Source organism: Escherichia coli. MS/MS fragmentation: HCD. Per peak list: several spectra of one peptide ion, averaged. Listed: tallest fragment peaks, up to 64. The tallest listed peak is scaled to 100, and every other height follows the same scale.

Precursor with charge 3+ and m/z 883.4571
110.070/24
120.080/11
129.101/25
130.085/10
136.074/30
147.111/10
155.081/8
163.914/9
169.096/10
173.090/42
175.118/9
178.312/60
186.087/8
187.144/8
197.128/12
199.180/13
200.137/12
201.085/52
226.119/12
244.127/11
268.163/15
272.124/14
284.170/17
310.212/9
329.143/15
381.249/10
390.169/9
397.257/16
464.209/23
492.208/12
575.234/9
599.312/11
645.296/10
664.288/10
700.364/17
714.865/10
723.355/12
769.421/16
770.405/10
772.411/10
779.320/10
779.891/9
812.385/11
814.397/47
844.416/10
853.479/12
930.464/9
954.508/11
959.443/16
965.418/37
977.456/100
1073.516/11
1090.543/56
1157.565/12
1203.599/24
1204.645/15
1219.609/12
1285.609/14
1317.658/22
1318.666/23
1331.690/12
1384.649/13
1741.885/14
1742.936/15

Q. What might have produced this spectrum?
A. AEAGYTADKPLTINLLYNTSDLHK
P(correct): 0.99

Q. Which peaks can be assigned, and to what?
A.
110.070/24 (imm(H))
120.080/11 (unknown)
129.101/25 (y1-H2O)
130.085/10 (y1-NH3)
136.074/30 (imm(Y))
147.111/10 (y1)
155.081/8 (unknown)
163.914/9 (unknown)
169.096/10 (unknown)
173.090/42 (a2)
175.118/9 (unknown)
178.312/60 (unknown)
186.087/8 (unknown)
187.144/8 (unknown)
197.128/12 (unknown)
199.180/13 (unknown)
200.137/12 (unknown)
201.085/52 (b2)
226.119/12 (unknown)
244.127/11 (a3)
268.163/15 (unknown)
272.124/14 (b3)
284.170/17 (y2)
310.212/9 (unknown)
329.143/15 (b4)
381.249/10 (unknown)
390.169/9 (unknown)
397.257/16 (y3)
464.209/23 (a5)
492.208/12 (b5)
575.234/9 (b6-H2O)
599.312/11 (y5)
645.296/10 (unknown)
664.288/10 (b7)
700.364/17 (y6)
714.865/10 (b14-NH3 2+)
723.355/12 (b14 2+)
769.421/16 (unknown)
770.405/10 (unknown)
772.411/10 (unknown)
779.320/10 (b8)
779.891/9 (b15 2+)
812.385/11 (unknown)
814.397/47 (y7)
844.416/10 (unknown)
853.479/12 (unknown)
930.464/9 (unknown)
954.508/11 (unknown)
959.443/16 (y8-H2O)
965.418/37 (unknown)
977.456/100 (y8)
1073.516/11 (y9-NH3)
1090.543/56 (y9)
1157.565/12 (unknown)
1203.599/24 (y10)
1204.645/15 (unknown)
1219.609/12 (unknown)
1285.609/14 (unknown)
1317.658/22 (y11)
1318.666/23 (y11 M+1)
1331.690/12 (b13)
1384.649/13 (unknown)
1741.885/14 (y15)
1742.936/15 (unknown)

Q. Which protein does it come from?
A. Periplasmic oligopeptide-binding protein OppA (oppA, P23843), residues 375 to 398.

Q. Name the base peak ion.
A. What appears at m/z 977.456 is y8, namely the last 8 residues (YNTSDLHK), charge 1+.

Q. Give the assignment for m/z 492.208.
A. The ion b5 accounts for m/z 492.208: the first 5 residues (AEAGY), charge 1+.